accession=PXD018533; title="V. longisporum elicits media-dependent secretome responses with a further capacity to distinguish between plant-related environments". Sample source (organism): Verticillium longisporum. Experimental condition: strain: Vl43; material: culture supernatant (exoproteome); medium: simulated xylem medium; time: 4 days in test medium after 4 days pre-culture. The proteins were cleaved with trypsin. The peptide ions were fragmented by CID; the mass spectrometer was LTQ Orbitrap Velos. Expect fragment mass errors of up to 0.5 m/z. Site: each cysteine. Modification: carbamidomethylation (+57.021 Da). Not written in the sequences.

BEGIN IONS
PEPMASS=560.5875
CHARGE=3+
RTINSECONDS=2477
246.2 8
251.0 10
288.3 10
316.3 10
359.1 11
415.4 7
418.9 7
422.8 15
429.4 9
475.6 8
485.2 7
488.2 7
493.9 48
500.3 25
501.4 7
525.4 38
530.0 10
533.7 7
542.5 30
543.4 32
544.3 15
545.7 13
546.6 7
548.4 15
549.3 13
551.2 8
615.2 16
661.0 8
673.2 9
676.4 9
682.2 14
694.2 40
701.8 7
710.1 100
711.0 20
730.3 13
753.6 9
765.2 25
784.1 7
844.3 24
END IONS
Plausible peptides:
* WMGVGYAANDDPDIR | 0.99
Modifications: none
Calculated monoisotopic mass: 1678.7410 Da
Measured neutral mass: 1678.741 Da
Identified fragments: 288.3 = y2 | 422.8 = y7++ | 475.6 = b9++ | 493.9 = y9++ | 500.3 = y4 | 501.4 = y4 iso1 | 615.2 = y5 | 682.2 = y13++ | 694.2 = b6 | 730.3 = y6 | 753.6 = b14++ | 765.2 = b7 | 844.3 = y7